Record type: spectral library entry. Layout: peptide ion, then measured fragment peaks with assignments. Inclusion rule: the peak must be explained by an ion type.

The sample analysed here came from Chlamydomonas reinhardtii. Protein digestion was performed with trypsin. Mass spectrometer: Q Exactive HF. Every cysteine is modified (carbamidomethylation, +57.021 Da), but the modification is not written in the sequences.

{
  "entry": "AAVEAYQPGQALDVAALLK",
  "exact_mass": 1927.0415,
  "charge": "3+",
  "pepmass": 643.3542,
  "peak_mz": [102.0553, 115.0871, 130.0861, 136.0755, 143.0812, 147.1126, 171.1134, 229.1177, 242.1495, 283.1400, 292.1282, 300.1566, 354.1772, 371.1932, 373.2809, 442.2315, 512.3095, 605.2924, 614.4233, 729.4431, 842.5400, 913.5616, 1195.7140],
  "rel": [1, 2, 4, 11, 5, 5, 3, 7, 12, 27, 7, 11, 9, 9, 15, 11, 17, 22, 42, 100, 35, 44, 53],
  "assignment": ["imm. E", "a2", "y1-NH3", "imm. Y", "b2", "y1", "internal-AV", "internal-VE", "b3", "internal-QPG", "internal-YQ", "internal-AVE", "internal-PGQA", "b4", "y3", "b5", "y10-H2O(2+)", "b6", "y6", "y7", "y8", "y9", "y12"]
}
Estimated confidence: 99%

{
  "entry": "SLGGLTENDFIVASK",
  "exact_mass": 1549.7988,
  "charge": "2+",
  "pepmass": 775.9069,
  "peak_mz": [120.0805, 129.1022, 130.0865, 147.1126, 173.1284, 183.1122, 201.1228, 228.1341, 258.1448, 297.1560, 305.1819, 315.1663, 404.2486, 517.3317, 1350.6974],
  "rel": [5, 12, 5, 8, 38, 7, 14, 15, 13, 10, 33, 21, 63, 24, 100],
  "assignment": ["imm. F", "y1-H2O", "y1-NH3", "y1", "a2", "b2-H2O", "b2", "internal-LGG", "b3", "b4-H2O", "y3", "b4", "y4", "y5", "y13"]
}
Estimated confidence: 99%